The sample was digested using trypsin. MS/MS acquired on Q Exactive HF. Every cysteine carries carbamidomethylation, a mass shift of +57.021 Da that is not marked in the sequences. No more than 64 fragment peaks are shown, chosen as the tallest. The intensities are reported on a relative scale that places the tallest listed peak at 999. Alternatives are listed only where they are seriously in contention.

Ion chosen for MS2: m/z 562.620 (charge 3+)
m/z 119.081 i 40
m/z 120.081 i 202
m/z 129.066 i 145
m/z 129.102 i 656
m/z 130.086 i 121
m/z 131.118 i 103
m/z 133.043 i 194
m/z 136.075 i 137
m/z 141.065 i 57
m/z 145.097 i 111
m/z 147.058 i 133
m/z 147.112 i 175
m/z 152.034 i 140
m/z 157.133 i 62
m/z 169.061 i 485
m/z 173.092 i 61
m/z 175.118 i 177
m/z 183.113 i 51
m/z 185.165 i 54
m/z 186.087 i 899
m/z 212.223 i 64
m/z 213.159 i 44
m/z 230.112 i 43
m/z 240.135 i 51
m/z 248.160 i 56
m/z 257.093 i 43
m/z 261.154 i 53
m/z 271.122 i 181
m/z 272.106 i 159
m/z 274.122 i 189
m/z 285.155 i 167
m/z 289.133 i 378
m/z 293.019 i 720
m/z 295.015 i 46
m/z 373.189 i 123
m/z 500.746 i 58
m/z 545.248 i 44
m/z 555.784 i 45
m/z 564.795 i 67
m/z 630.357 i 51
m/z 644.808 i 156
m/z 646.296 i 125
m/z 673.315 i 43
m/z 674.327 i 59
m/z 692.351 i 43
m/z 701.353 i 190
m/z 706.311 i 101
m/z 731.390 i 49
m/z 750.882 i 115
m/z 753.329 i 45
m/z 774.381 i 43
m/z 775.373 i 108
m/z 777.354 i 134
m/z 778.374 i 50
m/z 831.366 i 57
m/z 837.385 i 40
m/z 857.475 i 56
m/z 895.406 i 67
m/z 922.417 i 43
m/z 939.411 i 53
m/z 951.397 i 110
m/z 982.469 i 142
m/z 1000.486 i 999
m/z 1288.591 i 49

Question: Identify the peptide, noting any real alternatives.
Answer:
1. GQVLCKPGSITCHTK: 0.99

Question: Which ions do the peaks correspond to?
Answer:
- 147.112: y1
- 248.160: y2
- 545.248: y4
- 646.296: y5
- 1000.486: y9
- 500.746: y9^2+
- 564.795: y10^2+
- 644.808: y11^2+
- 701.353: y12^2+
- 750.882: y13^2+
- 186.087: b2
- 285.155: b3
- 129.102: y1-H2O
- 130.086: y1-NH3
- 982.469: y9-H2O
- 555.784: y10-H2O^2+
- 692.351: y12-H2O^2+
- 169.061: b2-NH3
- 185.165: internal VL-CO
- 213.159: internal VL
- 274.122: internal LC
- 289.133: internal CK
- 373.189: internal VLC
- 133.043: C(cam) immonium

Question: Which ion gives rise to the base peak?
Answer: The ion observed at m/z 1000.486 is y9. It represents the last 9 residues (PGSITCHTK), charge 1+.

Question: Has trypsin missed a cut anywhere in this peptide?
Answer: No missed cleavages.